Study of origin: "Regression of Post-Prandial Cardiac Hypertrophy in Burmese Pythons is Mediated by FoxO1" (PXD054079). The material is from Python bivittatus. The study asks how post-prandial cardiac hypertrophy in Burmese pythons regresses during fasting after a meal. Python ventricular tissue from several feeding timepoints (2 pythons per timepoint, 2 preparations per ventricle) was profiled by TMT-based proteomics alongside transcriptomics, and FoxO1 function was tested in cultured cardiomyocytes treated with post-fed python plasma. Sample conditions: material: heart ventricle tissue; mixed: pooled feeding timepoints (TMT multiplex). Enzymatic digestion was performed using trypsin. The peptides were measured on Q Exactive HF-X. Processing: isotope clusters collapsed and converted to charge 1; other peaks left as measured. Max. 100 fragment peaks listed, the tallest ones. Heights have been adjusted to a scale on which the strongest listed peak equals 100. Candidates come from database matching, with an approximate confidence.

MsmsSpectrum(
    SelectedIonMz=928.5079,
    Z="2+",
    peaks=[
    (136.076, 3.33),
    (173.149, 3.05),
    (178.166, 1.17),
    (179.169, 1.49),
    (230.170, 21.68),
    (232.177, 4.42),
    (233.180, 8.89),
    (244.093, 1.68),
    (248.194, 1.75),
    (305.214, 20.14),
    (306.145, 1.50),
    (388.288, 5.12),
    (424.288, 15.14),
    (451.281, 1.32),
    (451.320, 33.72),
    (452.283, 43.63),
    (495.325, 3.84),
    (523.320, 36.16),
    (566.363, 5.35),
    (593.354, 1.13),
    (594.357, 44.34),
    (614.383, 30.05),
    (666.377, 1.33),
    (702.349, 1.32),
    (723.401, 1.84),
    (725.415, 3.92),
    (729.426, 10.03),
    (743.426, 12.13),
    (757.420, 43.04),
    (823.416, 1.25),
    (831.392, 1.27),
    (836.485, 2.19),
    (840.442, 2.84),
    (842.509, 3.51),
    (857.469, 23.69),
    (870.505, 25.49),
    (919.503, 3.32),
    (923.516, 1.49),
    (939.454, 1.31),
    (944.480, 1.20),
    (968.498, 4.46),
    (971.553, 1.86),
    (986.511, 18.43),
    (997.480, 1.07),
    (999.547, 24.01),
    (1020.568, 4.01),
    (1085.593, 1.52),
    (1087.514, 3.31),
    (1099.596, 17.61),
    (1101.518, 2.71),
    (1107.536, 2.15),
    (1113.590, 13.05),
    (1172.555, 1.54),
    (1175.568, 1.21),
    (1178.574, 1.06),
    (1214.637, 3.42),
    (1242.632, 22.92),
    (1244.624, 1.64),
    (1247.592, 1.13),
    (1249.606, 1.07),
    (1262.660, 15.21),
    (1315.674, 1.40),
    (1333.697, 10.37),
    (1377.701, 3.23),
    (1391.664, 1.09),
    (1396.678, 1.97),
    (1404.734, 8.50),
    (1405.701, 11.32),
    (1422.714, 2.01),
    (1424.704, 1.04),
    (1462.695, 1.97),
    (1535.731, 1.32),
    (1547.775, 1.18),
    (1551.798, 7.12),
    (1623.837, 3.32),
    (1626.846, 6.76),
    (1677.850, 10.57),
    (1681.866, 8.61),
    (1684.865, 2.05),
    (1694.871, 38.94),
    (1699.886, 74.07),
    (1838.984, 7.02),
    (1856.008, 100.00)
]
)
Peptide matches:
- (tmtpro)-FAAYLENEYK(tmtpro) (0.99)
PTMs: a TMTpro tag on the N-terminus and a TMTpro tag on K10 | Error: -0.0 ppm | Intensity explained: 71% | Backbone bonds with an ion: 9 of 9 | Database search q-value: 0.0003
Fragment ions: 136.076 [Y immonium]; 244.093 [int(EN)]; 305.214 [intact tag]; 306.145 [int(AAY)]; 424.288 [a1]; 451.320 [y1]; 452.283 [b1]; 495.325 [a2]; 523.320 [b2]; 566.363 [a3]; 594.357 [b3]; 614.383 [y2]; 725.415 [y3-H2O]; 729.426 [a4]; 743.426 [y3]; 757.420 [b4]; 840.442 [y4-NH3]; 842.509 [a5]; 857.469 [y4]; 870.505 [b5]; 919.503 [p-H2O++]; 968.498 [y5-H2O]; 971.553 [a6]; 986.511 [y5]; 999.547 [b6]; 1085.593 [a7]; 1099.596 [y6]; 1113.590 [b7]; 1214.637 [a8]; 1242.632 [b8]; 1262.660 [y7]; 1315.674 [y8-H2O]; 1333.697 [y8]; 1377.701 [a9]; 1404.734 [y9]; 1405.701 [b9]; 1856.008 [p]